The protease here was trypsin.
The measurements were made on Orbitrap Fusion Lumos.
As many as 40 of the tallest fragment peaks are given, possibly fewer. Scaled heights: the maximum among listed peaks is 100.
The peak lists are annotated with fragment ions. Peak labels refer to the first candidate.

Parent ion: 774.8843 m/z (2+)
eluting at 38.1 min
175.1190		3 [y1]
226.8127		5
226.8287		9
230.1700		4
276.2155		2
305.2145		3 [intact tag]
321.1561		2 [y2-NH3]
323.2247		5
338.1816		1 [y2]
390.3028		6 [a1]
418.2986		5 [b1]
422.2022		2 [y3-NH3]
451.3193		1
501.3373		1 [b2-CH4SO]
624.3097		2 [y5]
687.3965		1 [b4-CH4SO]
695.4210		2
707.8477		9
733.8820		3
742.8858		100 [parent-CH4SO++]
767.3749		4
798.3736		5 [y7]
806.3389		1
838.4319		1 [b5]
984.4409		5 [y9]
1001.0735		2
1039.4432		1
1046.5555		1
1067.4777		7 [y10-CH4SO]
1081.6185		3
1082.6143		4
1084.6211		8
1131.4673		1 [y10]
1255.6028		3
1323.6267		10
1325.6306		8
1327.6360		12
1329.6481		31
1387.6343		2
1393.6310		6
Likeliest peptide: [+304.2071]-LM[+15.9949]GESSGQTYR
Certainty: 90%
Could also be: nothing close
Mods: a TMTpro tag on the N-terminus and oxidation on M2
Precursor mass error: -2.2 ppm
Explained intensity: 52%
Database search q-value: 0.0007
Residues the ladder does not order: G3-E4, G7-T9